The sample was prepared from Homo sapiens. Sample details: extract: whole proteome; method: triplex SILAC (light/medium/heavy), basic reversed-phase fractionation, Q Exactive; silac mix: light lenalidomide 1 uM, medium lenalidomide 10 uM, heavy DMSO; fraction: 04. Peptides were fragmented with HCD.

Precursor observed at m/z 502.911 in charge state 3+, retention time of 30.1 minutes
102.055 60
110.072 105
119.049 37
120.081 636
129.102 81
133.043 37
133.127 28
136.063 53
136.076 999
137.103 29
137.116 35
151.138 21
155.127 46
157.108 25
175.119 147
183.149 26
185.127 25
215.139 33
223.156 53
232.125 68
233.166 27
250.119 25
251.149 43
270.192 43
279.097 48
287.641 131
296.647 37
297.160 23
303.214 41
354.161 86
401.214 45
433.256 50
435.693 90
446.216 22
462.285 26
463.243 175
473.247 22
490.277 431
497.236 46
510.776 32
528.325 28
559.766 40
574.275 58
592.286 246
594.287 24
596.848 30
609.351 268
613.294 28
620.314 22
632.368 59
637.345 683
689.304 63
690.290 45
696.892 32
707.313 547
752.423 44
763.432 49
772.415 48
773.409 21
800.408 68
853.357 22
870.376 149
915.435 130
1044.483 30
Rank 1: RIYGFYDEC(+57.02)KR (99%)
Chemical formula: C67H99N19O19S
Calculated monoisotopic mass: 1505.7085 Da
Intensity explained: 83%
Assigned peaks: 102.055 = imm. E, 120.081 = imm. F, 133.043 = imm. C(cam), 136.076 = imm. Y, 157.108 = y1-H2O, 175.119 = y1, 232.125 = y3++, 270.192 = b2, 279.097 = internal YD, 287.641 = y4-H2O++, 296.647 = y4++, 303.214 = y2, 354.161 = y5++, 433.256 = b3, 435.693 = y6++, 446.216 = y3-NH3, 462.285 = a4, 463.243 = y3, 473.247 = b4-NH3, 490.277 = b4, 497.236 = p-NH3+++, 574.275 = y4-H2O, 592.286 = y4, 609.351 = a5, 620.314 = b5-NH3, 637.345 = b5, 689.304 = y5-H2O, 690.290 = y5-NH3, 707.313 = y5, 772.415 = a6, 800.408 = b6, 853.357 = y6-NH3, 870.376 = y6, 915.435 = b7, 1044.483 = b8